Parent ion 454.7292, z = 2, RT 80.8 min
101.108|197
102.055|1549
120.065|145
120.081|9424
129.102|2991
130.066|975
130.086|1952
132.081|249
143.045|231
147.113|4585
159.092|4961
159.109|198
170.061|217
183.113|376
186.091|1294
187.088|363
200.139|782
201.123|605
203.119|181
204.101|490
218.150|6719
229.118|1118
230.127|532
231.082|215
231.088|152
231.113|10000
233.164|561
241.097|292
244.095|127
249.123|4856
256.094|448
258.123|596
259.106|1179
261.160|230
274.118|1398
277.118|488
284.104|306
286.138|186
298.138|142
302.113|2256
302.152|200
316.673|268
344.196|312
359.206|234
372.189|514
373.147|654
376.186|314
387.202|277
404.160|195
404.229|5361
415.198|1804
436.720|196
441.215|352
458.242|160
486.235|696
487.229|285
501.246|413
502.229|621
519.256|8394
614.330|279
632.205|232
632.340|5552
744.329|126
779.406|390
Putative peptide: EFLDWAK (confident)
Modified residues: none
Chemical formula: C44H61N9O12
Calculated monoisotopic mass: 907.4440 Da
Mass error: -0.1 ppm
Bond coverage: 6 of 6
Source protein: Extra-cytoplasmic Solute Receptor (bug, Q1LMH8)
Location: 146-152
Species: Cupriavidus metallidurans
Stretches of unproven order: none
Ions assigned: 101.108 -> imm(K), 102.055 -> a1, 120.081 -> imm(F), 129.102 -> y1-H2O, 130.086 -> y1-NH3, 147.113 -> y1, 159.092 -> imm(W), 200.139 -> y2-H2O, 201.123 -> y2-NH3, 218.150 -> y2, 229.118 -> int. LD, 230.127 -> int. WA-CO, 233.164 -> int. FL-CO, 249.123 -> a2, 258.123 -> int. WA, 259.106 -> b2-H2O, 261.160 -> int. FL, 274.118 -> int. DW-CO, 277.118 -> b2, 302.113 -> int. DW, 316.673 -> y5^2+, 372.189 -> b3-H2O, 373.147 -> int. DWA, 376.186 -> int. FLD, 387.202 -> y3-NH3, 404.229 -> y3, 415.198 -> int. LDW, 486.235 -> int. LDWA, 501.246 -> y4-H2O, 502.229 -> y4-NH3, 519.256 -> y4, 614.330 -> y5-H2O, 632.340 -> y5, 744.329 -> b6-H2O, 779.406 -> y6

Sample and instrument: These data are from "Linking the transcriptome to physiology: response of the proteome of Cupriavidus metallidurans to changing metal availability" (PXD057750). In terms of species, the sample is from Cupriavidus metallidurans CH34. Recorded for this sample: medium: Tris-buffered mineral salt medium with sodium gluconate. For digestion, trypsin was used. MS2 spectra: HCD, acquired on Orbitrap Exploris 480.